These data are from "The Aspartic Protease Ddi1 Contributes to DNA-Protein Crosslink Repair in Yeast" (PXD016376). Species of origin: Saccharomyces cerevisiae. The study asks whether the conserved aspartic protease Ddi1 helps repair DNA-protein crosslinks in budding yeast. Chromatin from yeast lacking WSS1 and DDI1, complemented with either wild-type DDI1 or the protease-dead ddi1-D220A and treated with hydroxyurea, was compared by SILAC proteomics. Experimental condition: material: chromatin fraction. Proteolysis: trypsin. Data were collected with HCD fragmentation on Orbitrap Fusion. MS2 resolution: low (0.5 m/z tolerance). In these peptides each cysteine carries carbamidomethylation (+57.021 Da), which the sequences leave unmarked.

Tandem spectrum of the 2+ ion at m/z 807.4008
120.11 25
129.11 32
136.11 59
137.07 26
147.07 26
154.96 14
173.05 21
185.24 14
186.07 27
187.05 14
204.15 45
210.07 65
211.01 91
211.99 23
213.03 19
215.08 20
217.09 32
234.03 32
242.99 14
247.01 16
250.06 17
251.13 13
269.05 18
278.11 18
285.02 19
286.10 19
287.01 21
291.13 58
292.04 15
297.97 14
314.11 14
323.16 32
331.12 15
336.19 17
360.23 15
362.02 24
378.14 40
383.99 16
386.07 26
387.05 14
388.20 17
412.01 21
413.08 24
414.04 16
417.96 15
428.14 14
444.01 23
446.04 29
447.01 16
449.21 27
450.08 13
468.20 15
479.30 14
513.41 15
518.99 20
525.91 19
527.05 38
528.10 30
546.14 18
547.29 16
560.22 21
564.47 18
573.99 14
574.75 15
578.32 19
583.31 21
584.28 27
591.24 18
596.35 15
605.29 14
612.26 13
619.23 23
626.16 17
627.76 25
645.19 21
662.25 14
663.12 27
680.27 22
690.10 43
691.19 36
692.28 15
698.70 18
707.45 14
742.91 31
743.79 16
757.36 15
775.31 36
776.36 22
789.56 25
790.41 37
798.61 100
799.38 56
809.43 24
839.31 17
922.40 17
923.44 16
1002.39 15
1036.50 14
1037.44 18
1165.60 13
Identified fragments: 147.07 y(1) +K | 204.15 y(2) +G | 291.13 y(3) +S | 378.14 y(4) +S | 449.21 y(5) +A | 578.32 y(6) +E | 692.28 y(7) +N | 839.31 y(8) +F | 1002.39 y(9) +Y | 742.91 y(13) 2+ | 286.10 b(2) +ER | 612.26 b(5) +LNV | 775.31 b(6) +Y | 922.40 b(7) +F | 1036.50 b(8) +N | 1165.60 b(9) +E | 129.11 y(1)-H2O | 186.07 y(2)-H2O | 560.22 y(6)-H2O | 269.05 b(2)-NH3 | 757.36 b(6)-H2O | 584.28 a(5) | 798.61 precursor-H2O 2+ | 120.11 F immonium | 136.11 Y immonium | 776.36 b(6) iso1
Rank 1: ERLNVYFNEASSGK (firm)
Chemical formula: C70H108N20O24; Backbone bonds with an ion: 11 of 13; Protein: Tubulin beta chain (TUB2, P02557); Position in protein: 45-58